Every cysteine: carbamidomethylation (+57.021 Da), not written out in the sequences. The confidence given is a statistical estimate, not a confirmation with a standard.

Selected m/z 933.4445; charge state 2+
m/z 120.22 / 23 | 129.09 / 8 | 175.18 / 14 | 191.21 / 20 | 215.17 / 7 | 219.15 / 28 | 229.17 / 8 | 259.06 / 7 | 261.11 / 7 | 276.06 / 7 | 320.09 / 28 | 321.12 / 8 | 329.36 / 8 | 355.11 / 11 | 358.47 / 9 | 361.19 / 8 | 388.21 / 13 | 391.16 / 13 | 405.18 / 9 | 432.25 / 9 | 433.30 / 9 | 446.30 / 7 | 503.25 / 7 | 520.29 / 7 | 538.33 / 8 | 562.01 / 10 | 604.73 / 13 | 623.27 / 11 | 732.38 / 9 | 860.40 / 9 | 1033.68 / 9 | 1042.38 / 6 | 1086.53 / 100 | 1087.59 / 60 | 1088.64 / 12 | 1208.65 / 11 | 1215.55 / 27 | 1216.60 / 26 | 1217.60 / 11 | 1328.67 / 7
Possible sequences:
1) FAFGDIEPEQTQAAWR | 99%
Chemical formula: C85H120N22O26
Bonds covered: 10 of 15
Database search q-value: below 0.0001
Taxon: Mycolicibacterium smegmatis
Observed mass: 1864.874 Da
Interpreted peaks:
y(1): 175.18
a(2): 191.21
b(2): 219.15
y(2): 361.19
b(4)-H2O: 405.18
y(3): 432.25
y(4): 503.25
b(5)-H2O: 520.29
b(5): 538.33
a(6): 623.27
y(6): 732.38
y(7): 860.40
y(9): 1086.53
y(9) M+1: 1087.59
y(10): 1215.55
y(11): 1328.67

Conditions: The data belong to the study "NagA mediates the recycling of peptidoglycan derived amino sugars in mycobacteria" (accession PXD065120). Source species: Mycolicibacterium smegmatis. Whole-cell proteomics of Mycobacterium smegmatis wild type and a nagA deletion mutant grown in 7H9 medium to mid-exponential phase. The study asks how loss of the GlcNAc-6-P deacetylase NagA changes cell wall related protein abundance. Sample details: material: whole cells; medium: Middlebrook 7H9; time: mid-exponential phase (OD600 0.8); genotype: nagA deletion mutant. enzyme=trypsin. Instrument | Orbitrap Fusion. Fragment tolerance: 0.5 m/z.